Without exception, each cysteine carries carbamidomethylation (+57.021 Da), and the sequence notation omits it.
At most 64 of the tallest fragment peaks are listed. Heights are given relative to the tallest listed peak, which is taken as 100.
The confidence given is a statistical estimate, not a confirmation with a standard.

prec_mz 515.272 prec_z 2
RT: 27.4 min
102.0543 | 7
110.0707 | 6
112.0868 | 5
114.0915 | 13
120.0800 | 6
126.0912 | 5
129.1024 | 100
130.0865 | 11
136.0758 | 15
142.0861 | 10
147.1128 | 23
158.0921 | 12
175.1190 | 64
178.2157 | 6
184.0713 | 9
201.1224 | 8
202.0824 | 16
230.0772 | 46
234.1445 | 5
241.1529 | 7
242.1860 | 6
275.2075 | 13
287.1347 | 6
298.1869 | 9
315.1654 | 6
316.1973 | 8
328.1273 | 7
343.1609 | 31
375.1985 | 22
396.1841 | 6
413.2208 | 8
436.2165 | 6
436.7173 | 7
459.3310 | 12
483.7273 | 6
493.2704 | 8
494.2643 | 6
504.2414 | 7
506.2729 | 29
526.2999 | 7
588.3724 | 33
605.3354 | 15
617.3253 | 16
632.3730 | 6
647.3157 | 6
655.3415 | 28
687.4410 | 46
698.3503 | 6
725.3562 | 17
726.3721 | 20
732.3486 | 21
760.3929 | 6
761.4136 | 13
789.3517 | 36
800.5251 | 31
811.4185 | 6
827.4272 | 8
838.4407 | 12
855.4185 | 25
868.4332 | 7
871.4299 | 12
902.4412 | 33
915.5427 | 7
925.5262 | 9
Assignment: [+42.0106]-VRDLEAER
P(correct): 0.80
Neutral mass: 1028.529 Da
Annotation:
  102.0543 imm(E)
  112.0868 imm(R-NH3)
  114.0915 a1
  142.0861 b1
  158.0921 y1-NH3
  175.1190 y1
  287.1347 y2-NH3
  298.1869 b2
  375.1985 y3
  396.1841 b3-NH3
  436.2165 y7-NH3 2+
  436.7173 y7-NH3 2+ isotope
  504.2414 y4
  526.2999 b4
  617.3253 y5
  655.3415 b5
  726.3721 b6
  732.3486 y6
  827.4272 a7
  855.4185 b7
  871.4299 y7-NH3

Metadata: Fragmentation by HCD; spectra measured on Orbitrap Fusion ETD. The peptides are synthetic standards.